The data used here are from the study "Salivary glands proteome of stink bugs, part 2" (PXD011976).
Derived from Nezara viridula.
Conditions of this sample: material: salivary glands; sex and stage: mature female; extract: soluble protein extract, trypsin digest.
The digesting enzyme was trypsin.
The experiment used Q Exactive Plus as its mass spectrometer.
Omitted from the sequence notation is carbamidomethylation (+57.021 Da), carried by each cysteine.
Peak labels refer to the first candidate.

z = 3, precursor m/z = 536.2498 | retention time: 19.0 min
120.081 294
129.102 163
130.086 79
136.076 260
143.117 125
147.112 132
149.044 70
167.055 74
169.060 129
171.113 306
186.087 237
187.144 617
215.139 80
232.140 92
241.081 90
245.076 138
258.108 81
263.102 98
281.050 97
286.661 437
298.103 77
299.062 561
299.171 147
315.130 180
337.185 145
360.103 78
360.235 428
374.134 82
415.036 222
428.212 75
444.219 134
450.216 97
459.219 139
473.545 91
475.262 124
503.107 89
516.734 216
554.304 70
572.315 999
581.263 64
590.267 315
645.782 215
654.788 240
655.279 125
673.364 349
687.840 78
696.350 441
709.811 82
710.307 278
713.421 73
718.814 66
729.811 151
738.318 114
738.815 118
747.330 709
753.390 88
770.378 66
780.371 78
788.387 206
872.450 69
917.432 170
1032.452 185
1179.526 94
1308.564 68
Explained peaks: imm F (120.081), y1-18 (129.102), y1-17 (130.086), a2 (143.117), y1 (147.112), b2 (171.113), GQ internal (186.087), DE internal (245.076), QE internal (258.108), FD internal (263.102), y5^2+ (286.661), b3 (299.171), GQE internal (315.130), y6^2+ (337.185), DED internal (360.103), y3 (360.235), b4 (428.212), y8-18^2+ (450.216), y8^2+ (459.219), y4 (475.262), y9^2+ (516.734), y5-18 (554.304), y5 (572.315), y10-18^2+ (581.263), y10^2+ (590.267), y11-18^2+ (645.782), y11^2+ (654.788), y6 (673.364), y12-18^2+ (709.811), y12-17^2+ (710.307), y12^2+ (718.814), y13-18^2+ (738.318), y13-17^2+ (738.815), y13^2+ (747.330), y7-18 (770.378), y7 (788.387), y8 (917.432), y9 (1032.452), y10 (1179.526), y11 (1308.564)
Possible peptides:
* LGQEFDEDTPDGRK 0.99
Modified residues: none
Calculated monoisotopic mass: 1605.7271 Da
Explained intensity: 68%
Bonds covered: 12 of 13
Protein: Fatty acid-binding protein, muscle (NEZAVI_LOCUS14214, A0A9P0MWI2)
Measured neutral mass: 1605.728 Da